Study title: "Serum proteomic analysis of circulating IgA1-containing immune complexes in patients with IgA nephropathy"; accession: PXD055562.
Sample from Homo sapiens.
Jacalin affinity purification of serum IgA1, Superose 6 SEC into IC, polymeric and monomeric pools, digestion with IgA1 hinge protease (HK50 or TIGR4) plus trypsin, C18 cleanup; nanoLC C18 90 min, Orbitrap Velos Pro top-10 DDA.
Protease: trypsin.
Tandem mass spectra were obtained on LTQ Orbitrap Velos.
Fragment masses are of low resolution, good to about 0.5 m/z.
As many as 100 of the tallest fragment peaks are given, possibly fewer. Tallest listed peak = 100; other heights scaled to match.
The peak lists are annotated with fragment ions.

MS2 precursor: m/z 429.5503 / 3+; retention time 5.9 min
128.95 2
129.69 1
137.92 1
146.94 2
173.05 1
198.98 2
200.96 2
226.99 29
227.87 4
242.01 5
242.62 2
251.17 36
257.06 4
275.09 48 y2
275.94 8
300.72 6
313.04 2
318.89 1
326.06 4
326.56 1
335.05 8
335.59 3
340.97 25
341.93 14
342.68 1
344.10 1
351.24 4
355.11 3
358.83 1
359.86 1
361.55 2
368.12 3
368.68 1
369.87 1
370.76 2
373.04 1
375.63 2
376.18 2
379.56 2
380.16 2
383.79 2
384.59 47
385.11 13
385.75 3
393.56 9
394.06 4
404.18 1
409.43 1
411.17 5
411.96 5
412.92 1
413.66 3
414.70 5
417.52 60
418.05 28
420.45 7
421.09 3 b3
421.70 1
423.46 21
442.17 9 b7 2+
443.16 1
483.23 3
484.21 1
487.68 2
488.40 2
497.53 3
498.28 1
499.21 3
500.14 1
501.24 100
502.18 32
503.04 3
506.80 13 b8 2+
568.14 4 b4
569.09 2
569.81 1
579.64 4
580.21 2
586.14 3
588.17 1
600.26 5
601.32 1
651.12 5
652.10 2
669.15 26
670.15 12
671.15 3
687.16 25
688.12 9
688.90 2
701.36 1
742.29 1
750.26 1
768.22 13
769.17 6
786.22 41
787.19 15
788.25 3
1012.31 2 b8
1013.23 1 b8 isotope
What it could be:
#1 KEYM(ox)DSLEKK (probable)
Modifications: oxidation on M4; Calculated mass: 1285.6224 Da; Matched intensity: 10%; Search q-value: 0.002; Residues the ladder does not order: K1-Y3, D5-L7